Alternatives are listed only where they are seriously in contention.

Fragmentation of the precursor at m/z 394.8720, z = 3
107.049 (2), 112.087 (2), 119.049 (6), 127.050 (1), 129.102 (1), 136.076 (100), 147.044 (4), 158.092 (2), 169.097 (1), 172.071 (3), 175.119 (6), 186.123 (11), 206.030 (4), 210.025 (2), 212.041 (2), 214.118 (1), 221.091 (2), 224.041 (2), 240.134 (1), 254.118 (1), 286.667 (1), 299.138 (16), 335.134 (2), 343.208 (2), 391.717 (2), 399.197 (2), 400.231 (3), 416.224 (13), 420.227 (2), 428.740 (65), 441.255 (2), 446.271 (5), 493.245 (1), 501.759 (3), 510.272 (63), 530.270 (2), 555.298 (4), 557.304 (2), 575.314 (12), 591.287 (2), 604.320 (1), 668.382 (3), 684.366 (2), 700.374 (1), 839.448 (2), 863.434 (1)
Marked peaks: {"y1+ +R": 175.119, "y4+ +PSG": 416.224, "y5++ +R": 286.667, "y6++ +I": 343.208, "y7++ +N": 400.231, "y8++ +G": 428.740, "y9++ +Y": 510.272, "y1-NH3+": 158.092, "y4-NH3+": 399.197, "y5-NH3+": 555.298, "y6-NH3+": 668.382, "y7-NH3++": 391.717, "y8-NH3+": 839.448, "y8-NH3++": 420.227, "y9-NH3++": 501.759, "a2+": 299.138, "internal GN": 172.071, "internal YG": 221.091, "internal YGN": 335.134, "internal GNIR": 441.255, "imm(R-NH3)": 112.087, "imm(Y)": 136.076}
Assignment: YYGNIRPSGR (high, 99%)
Modifications: none; Elemental formula: C52H79N17O15; Calculated mass: 1181.5942 Da; Precursor error: +0.0 ppm; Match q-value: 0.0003; Order not fixed by the main ion series: P7-G9

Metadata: Species: Sus scrofa domesticus. The sample: material: cerebellar synaptosome AMPA receptor complexes; treatment: GluA4 nanobody (Nb74) pull-down. Digestion of the proteins employed trypsin. Precursors were fragmented using HCD; instrument: Q Exactive Plus.